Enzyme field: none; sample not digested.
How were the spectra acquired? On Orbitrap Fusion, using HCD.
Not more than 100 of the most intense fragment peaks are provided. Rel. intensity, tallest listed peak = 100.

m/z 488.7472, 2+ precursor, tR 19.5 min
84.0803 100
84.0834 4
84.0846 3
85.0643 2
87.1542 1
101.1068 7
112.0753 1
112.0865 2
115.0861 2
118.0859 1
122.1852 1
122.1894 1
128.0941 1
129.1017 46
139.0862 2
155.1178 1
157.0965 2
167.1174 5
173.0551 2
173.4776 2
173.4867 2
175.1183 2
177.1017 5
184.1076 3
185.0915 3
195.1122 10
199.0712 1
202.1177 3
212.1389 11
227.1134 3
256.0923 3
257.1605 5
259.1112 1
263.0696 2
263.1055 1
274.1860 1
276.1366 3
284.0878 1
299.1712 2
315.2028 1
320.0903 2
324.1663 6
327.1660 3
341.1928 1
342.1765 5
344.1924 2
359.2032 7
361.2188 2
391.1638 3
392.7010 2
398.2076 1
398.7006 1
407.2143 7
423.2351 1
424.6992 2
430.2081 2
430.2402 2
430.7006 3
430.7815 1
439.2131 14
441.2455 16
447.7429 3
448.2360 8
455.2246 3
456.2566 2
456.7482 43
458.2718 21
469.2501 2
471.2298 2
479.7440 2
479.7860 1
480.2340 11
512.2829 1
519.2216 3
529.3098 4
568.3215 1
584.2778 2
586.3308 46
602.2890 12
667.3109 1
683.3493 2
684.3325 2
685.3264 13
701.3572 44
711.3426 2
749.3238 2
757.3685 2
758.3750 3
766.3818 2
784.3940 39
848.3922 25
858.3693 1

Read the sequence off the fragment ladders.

The precursor at m/z 488.7472 with charge 2+ has a neutral mass of 975.480 Da.

The y series goes from the C-terminus, and its starting value is water plus a proton (19.018):
y1 118.0859: +99.0681 = V
y2 274.1860: +156.1001 = R
y3 361.2188: +87.0328 = S
y4 458.2718: +97.0530 = P
y5 529.3098: +71.0380 = A
y6 586.3308: +57.0210 = G
y7 701.3572: +115.0264 = D
y8 848.3922: +147.0350 = M(+15.99)
MH+ exceeds the last y ion by 128.09, corresponding to K

Reading from the N-terminal end, the b series starts at a proton (1.007):
b2 276.1366: +275.1293 = tentatively F + Q, or K + M(+15.99), order unknown
b3 391.1638: +115.0272 = D
b(n) 519.2216: +128.0578 = tentatively Q, or A + G, order unknown

The peptide matched here is KM[Oxidation]DGAPSRV; its mass is calculated as 975.481 Da.

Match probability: 0.99
Fragment ions:
- 84.0803: immonium K-NH3
- 101.1068: a(1)
- 112.0865: immonium R-NH3
- 118.0859: y(1)
- 212.1389: b(2)-CH4SO
- 257.1605: y(2)-NH3
- 259.1112: b(2)-NH3
- 274.1860: y(2)
- 276.1366: b(2)
- 320.0903: int M[Oxidation]DG
- 327.1660: b(3)-CH4SO
- 341.1928: int PSR
- 342.1765: y(7)-H2O++
- 344.1924: y(3)-NH3
- 361.2188: y(3)
- 391.1638: b(3)
- 392.7010: y(8)-CH4SO++
- 424.6992: y(8)++
- 430.2081: b(8)++
- 441.2455: y(4)-NH3
- 455.2246: b(5)-CH4SO
- 456.7482: parent-CH4SO++
- 458.2718: y(4)
- 479.7440: parent-H2O++
- 480.2340: parent-NH3++
- 512.2829: y(5)-NH3
- 519.2216: b(5)
- 529.3098: y(5)
- 568.3215: y(6)-H2O
- 586.3308: y(6)
- 683.3493: y(7)-H2O
- 684.3325: y(7)-NH3
- 701.3572: y(7)
- 784.3940: y(8)-CH4SO
- 848.3922: y(8)